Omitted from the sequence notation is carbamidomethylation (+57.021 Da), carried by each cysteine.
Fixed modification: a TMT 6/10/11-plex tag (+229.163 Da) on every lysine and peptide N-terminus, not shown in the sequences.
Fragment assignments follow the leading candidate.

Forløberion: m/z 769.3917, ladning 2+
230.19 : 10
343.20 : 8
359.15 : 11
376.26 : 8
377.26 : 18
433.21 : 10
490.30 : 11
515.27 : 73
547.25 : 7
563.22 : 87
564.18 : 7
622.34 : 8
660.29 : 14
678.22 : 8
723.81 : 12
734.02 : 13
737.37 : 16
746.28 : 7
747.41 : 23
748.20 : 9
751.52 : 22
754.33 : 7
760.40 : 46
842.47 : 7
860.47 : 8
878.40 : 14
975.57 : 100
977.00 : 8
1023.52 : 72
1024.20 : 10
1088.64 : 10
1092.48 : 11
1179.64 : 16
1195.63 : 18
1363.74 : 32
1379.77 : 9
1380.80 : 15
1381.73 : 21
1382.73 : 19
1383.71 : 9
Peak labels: 563.22 = y4, 678.22 = y5 +D, 878.40 = y7 +SL, 1092.48 = y9 +TL, 1179.64 = y10 +S, 359.15 = b1 +E, 547.25 = b3 +ST, 660.29 = b4 +L, 747.41 = b5 +S, 860.47 = b6 +L, 975.57 = b7 +D, 1088.64 = b8 +L, 1363.74 = b10 +CD, 433.21 = y3-NH3, 842.47 = b6-H2O, 760.40 = precursor-H2O^2, 564.18 = y4 13C
Match: ESTLSLDLCDR (confidence 0.99)
Calculated monoisotopic mass: 1536.7657 Da | Intensity explained: 51% | Bond coverage: 9 of 10 | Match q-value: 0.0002 | Organism: Paratrimastix pyriformis

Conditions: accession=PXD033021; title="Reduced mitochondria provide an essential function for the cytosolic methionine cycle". This sample is of Paratrimastix pyriformis origin. The sample: material: cells; tmt channels: differential centrifugation subcellular fractions (LOPIT). Protease for the digest: trypsin. Fragmentation: CID; instrument: Orbitrap Fusion. Fragment m/z values are accurate only to about 0.5.